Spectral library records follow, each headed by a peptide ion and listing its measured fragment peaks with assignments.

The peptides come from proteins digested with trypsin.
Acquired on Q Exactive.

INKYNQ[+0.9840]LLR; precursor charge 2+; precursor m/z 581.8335
130.086 9
136.076 34 imm(Y)
143.118 9
147.113 15
173.092 8
173.128 9
175.119 47 y1
183.113 12
185.165 11
199.180 16
201.123 17
207.113 8
209.092 13
215.139 8
215.917 7
226.118 23
228.134 10 b2
235.108 7
243.145 9 internal NK
288.202 9 y2
304.161 9
314.113 6
342.108 7
401.288 6 y3
459.754 7 y7-17^2+
468.269 20 y7^2+
473.262 9
516.776 14 y8-17^2+
519.252 5
525.291 18 y8^2+
530.329 8 y4
530.775 8
644.372 48 y5
743.390 6
761.404 16
807.435 100 y6
935.530 39 y7
1032.548 6 y8-17
1049.574 16 y8
1060.543 14
Probability correct: 95%

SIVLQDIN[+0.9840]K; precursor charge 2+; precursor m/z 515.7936
136.076 17
143.081 8
143.118 8
147.113 15 y1
157.133 11
173.092 8
173.128 100 a2
175.119 24
185.165 15 internal IV-28
187.144 18
201.087 5
201.123 44 b2
213.159 6 internal IV
214.635 10
229.118 6 internal DI
242.149 5 internal LQ
244.092 7 internal QD
262.139 8 y2
288.202 5
300.191 6 b3
345.212 6
357.176 12 internal LQD
375.223 7 y3
444.292 6
456.245 10 internal VLQD
490.250 11 y4
573.333 6
601.283 7 y5-17
618.307 14 y5
654.428 4
683.314 4
686.419 3
731.392 30 y6
767.363 4
802.450 4
803.427 4
815.480 11
823.474 4
830.384 4
830.461 46 y7
Probability correct: 99%

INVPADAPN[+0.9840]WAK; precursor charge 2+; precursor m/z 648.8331
130.086 6 y1-17
136.076 17
141.102 8 internal PA-28
147.113 11 y1
169.097 7 internal PA
173.128 7
175.119 23
183.112 9
185.165 17
186.124 15 internal NV-28
200.139 11 a2
201.123 8 y2-17
211.107 15 b2-17
213.159 12
214.118 9 internal NV
214.557 7
215.139 5
228.134 100 b2
282.181 5
284.123 7 internal PAD
313.187 6
327.202 24 b3
339.166 8
355.160 7 internal PADA
404.228 11 y3
426.270 7
470.203 5 internal APN[+0.9840]W
485.735 14 y9^2+
567.241 7 internal PADAPN[+0.9840]
616.308 27 y5
658.326 16
687.345 18 y6
753.399 5
771.410 21
802.373 13 y7
870.478 22
873.409 14 y8
970.461 77 y9
1069.529 6 y10
1083.599 7
Probability correct: 98%

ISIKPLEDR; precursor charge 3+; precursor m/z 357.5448
130.106 5
136.076 5
143.094 5
157.134 5
158.092 5 y1-17
171.149 4
173.128 31 a2
175.119 35 y1
187.108 4
199.180 29
201.123 7 b2
211.144 3 internal PL
215.103 4
215.139 5
217.484 3
227.175 4
257.160 4
274.187 4
290.146 9 y2
302.764 3
315.165 6 y5^2+
322.186 4
340.203 3
359.240 3
373.256 10
379.213 11 y6^2+
386.215 3
419.189 3 y3
479.270 4 y8^2+
488.282 62
529.344 8
532.273 7 y4
585.336 11
600.383 5
601.366 17
612.298 5 y5-17
629.325 100 y5
680.351 7
744.349 5
757.419 16 y6
Probability correct: 99%

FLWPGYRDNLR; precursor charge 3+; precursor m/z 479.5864
136.075 21 imm(Y)
141.102 10
143.118 24
147.112 10
157.133 13
159.091 74 imm(W)
170.060 13
171.112 11
175.119 59 y1
199.180 11
201.123 15
214.625 25
215.138 9
233.164 63 a2
249.673 7
261.159 11 b2
288.202 10 y2
355.244 6
360.198 7
402.244 38 y3
447.234 8 b3
468.328 10
487.246 30 y8-17^2+
492.257 8
495.758 100 y8^2+
498.338 41
517.273 18 y4
573.352 8
579.793 7 y9-18^2+
580.286 16 y9-17^2+
588.798 96 y9^2+
597.371 7
613.365 13
645.339 26 y10^2+
674.406 16
711.413 26
773.475 8
775.350 13
787.482 8
973.487 10 y8-17
Probability correct: 99%